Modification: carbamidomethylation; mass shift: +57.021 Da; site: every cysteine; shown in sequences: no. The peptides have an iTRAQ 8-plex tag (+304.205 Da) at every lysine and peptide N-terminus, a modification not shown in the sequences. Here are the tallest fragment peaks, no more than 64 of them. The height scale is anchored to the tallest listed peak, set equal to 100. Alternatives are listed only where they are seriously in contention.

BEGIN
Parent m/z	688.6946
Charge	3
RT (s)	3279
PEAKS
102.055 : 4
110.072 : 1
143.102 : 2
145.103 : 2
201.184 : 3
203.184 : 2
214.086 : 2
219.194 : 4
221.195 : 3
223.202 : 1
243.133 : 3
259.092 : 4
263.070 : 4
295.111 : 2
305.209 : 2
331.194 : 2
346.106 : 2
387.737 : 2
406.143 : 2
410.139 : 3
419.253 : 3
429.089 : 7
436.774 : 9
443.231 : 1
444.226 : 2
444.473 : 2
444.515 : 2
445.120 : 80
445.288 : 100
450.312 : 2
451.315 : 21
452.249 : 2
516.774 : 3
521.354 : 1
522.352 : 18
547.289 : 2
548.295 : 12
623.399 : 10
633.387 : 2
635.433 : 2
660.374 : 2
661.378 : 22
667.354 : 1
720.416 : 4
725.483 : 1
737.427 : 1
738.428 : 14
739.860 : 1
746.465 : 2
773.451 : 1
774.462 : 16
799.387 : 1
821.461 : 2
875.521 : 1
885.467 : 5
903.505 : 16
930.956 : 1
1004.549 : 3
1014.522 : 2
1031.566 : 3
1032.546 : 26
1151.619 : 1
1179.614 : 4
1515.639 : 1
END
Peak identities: y1 451.315 | y2 522.352 | y3 623.399 | y4 738.428 | y5 885.467 | y5 2+ 443.231 | b1 419.253 | b2 548.295 | b3 661.378 | b4 774.462 | b5 903.505 | b6 1032.546 | b7 1179.614 | y4-H2O 720.416 | y5-CH4SO 821.461 | a3 633.387 | a4 746.465 | a5 875.521 | a6 1004.549 | a7 1151.619 | precursor-CH4SO 3+ 667.354 | int. FM[Oxidation]D 410.139 | imm(E) 102.055 | tag ion 305.209
Sequences that fit:
- NELLEEFM[Oxidation]DTAK, high
PTMs: oxidation on M8; Formula: C76[13C]14H146N20[15N]2O30S; Bonds covered: 11 of 11; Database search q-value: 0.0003; Order taken from the database: none

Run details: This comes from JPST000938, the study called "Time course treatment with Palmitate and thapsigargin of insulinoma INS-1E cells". The sample was taken from Rattus rattus. The sample: material: INS-1E insulinoma cells; strain: INS-1E. The proteins were cleaved with trypsin. Recorded with HCD fragmentation (instrument: LTQ Orbitrap Velos).